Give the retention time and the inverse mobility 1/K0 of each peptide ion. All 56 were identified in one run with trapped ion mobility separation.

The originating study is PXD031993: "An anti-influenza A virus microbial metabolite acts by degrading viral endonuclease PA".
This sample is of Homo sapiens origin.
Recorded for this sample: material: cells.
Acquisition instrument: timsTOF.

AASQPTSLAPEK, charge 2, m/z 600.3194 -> 1/K0 0.922, RT 15.6 min
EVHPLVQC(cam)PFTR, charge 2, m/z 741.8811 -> 1/K0 1.029, RT 37.9 min
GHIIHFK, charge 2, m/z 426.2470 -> 1/K0 0.802, RT 10.3 min
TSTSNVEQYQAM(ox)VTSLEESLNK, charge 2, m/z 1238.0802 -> 1/K0 1.294, RT 65.9 min
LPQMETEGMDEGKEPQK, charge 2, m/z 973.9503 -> 1/K0 1.144, RT 25.8 min
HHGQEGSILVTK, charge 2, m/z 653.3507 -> 1/K0 0.940, RT 10.4 min
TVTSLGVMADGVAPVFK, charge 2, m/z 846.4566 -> 1/K0 1.126, RT 72.0 min
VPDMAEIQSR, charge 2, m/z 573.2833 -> 1/K0 0.886, RT 30.1 min
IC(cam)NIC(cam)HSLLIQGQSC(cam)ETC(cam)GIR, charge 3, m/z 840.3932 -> 1/K0 0.967, RT 46.2 min
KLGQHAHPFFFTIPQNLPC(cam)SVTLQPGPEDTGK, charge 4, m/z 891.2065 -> 1/K0 1.009, RT 69.2 min
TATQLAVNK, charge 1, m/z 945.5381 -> 1/K0 1.112, RT 12.7 min
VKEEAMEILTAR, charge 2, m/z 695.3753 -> 1/K0 0.995, RT 39.1 min
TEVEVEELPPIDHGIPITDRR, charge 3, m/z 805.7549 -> 1/K0 0.957, RT 54.4 min
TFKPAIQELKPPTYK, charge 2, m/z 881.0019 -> 1/K0 1.152, RT 40.4 min
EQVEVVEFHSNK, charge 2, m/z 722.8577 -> 1/K0 1.032, RT 26.0 min
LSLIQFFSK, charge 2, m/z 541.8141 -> 1/K0 0.879, RT 80.8 min
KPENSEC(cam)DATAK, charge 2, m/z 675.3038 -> 1/K0 0.939, RT 6.4 min
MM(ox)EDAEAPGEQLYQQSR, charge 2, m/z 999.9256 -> 1/K0 1.141, RT 34.8 min
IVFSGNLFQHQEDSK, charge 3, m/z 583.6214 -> 1/K0 0.827, RT 48.3 min
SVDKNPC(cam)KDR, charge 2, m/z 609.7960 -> 1/K0 0.915, RT 6.5 min
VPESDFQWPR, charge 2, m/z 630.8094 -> 1/K0 0.926, RT 48.5 min
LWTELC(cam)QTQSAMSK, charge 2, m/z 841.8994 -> 1/K0 1.100, RT 47.6 min
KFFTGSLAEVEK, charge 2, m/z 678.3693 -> 1/K0 1.001, RT 39.9 min
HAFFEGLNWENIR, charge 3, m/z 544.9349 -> 1/K0 0.872, RT 67.2 min
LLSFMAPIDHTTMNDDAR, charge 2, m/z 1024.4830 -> 1/K0 1.197, RT 61.9 min
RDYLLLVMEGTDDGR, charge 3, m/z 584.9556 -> 1/K0 0.885, RT 64.9 min
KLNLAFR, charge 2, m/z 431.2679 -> 1/K0 0.801, RT 29.7 min
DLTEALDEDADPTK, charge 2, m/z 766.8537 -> 1/K0 1.018, RT 44.7 min
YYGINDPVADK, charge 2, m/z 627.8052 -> 1/K0 0.962, RT 36.5 min
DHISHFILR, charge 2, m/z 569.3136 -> 1/K0 0.920, RT 29.2 min
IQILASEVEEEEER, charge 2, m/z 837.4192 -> 1/K0 1.102, RT 47.4 min
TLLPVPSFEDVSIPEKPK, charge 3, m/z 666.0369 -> 1/K0 0.939, RT 72.0 min
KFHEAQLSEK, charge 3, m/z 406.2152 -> 1/K0 0.756, RT 7.9 min
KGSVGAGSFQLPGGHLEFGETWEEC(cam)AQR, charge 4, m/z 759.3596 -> 1/K0 1.017, RT 62.0 min
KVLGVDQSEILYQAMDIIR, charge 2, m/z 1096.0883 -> 1/K0 1.276, RT 82.4 min
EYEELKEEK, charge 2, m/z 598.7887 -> 1/K0 0.945, RT 10.4 min
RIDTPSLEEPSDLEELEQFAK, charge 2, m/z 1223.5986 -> 1/K0 1.297, RT 73.1 min
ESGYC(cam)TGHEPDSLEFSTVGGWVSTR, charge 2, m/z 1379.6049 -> 1/K0 1.346, RT 62.0 min
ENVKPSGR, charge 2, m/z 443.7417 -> 1/K0 0.813, RT 6.2 min
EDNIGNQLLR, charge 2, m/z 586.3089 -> 1/K0 0.895, RT 36.7 min
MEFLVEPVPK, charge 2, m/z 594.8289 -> 1/K0 0.908, RT 58.6 min
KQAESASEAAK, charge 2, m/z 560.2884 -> 1/K0 0.886, RT 3.7 min
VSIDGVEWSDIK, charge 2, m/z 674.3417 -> 1/K0 0.980, RT 59.2 min
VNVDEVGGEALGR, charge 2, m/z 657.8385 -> 1/K0 0.971, RT 35.4 min
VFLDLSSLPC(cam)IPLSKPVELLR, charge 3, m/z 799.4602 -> 1/K0 0.959, RT 87.4 min
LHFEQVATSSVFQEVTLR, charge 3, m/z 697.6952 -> 1/K0 0.897, RT 68.0 min
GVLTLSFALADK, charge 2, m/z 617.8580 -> 1/K0 0.943, RT 73.3 min
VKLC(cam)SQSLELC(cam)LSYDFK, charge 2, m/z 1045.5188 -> 1/K0 1.214, RT 71.8 min
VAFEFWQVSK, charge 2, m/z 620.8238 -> 1/K0 0.908, RT 68.6 min
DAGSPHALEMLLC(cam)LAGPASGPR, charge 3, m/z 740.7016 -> 1/K0 0.915, RT 81.9 min
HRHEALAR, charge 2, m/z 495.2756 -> 1/K0 0.855, RT 3.1 min
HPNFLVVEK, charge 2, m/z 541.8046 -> 1/K0 0.893, RT 31.0 min
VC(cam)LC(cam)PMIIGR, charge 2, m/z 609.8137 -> 1/K0 0.923, RT 56.8 min
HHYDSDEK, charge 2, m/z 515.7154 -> 1/K0 0.850, RT 2.0 min
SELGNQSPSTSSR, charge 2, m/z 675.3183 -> 1/K0 0.936, RT 9.0 min
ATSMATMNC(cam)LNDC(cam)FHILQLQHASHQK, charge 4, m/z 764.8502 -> 1/K0 0.957, RT 55.8 min